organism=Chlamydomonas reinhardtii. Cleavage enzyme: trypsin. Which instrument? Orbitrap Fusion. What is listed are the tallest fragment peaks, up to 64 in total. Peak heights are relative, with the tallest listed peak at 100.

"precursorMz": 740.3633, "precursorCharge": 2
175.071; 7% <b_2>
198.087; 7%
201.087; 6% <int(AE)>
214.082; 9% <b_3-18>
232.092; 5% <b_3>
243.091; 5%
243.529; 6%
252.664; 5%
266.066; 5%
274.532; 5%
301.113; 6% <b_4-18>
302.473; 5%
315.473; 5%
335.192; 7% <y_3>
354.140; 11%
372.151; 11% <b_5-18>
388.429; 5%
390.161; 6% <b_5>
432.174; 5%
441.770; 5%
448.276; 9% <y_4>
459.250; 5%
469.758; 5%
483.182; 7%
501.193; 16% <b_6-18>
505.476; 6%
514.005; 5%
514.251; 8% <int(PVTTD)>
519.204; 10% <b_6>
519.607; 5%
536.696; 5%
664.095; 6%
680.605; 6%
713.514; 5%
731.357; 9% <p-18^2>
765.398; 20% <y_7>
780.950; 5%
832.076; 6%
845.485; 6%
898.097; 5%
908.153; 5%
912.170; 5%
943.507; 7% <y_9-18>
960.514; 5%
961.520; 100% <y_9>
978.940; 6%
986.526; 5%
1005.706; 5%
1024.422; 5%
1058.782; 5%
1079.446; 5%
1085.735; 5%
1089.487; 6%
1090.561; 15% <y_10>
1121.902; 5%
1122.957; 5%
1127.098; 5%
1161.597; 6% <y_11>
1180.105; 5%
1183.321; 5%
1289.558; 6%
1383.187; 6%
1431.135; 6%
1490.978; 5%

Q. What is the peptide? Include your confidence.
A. SSGSAEPVTTDITSK
Reliability: 0.99
Alternatives: n/a

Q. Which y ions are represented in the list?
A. y3, y4, y7, y9, y10 and y11.

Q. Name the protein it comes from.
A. Alpha-1,4 glucan phosphorylase (PHOA, Q2VA40), residues 50 to 64.